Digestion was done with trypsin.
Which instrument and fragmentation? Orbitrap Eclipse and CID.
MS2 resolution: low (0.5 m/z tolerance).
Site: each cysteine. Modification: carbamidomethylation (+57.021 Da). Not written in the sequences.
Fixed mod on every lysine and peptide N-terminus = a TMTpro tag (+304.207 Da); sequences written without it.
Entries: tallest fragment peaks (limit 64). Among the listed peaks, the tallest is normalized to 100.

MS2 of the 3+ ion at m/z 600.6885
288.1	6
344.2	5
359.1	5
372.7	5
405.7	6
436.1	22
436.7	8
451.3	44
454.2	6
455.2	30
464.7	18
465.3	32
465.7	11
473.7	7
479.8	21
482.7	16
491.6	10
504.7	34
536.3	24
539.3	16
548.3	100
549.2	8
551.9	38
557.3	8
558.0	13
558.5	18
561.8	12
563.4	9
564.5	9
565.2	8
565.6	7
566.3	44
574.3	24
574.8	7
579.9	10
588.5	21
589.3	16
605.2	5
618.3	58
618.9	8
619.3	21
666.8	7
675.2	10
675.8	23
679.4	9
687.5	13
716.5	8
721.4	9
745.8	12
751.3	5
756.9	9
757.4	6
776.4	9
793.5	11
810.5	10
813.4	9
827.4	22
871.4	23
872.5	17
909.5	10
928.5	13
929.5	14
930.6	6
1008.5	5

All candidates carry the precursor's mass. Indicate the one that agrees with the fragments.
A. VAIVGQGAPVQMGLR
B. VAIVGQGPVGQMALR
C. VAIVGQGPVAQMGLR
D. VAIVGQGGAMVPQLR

B, that is, VAIVGQGPVGQMALR.

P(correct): 99%
Peak labels: 288.1 is y2, 359.1 is y3, 436.7 is y8 2+ or b6 2+, 464.7 is y9 2+, 504.7 is b8-H2O 2+, 557.3 is y11 2+, 563.4 is b9 2+, 588.5 is b3, 618.3 is y5, 687.5 is b4, 716.5 is a5, 721.4 is b12 2+, 756.9 is b13 2+, 813.4 is b14 2+, 871.4 is y8, 928.5 is y9, 929.5 is b7, 930.6 is b7 M+1, 1008.5 is b8-H2O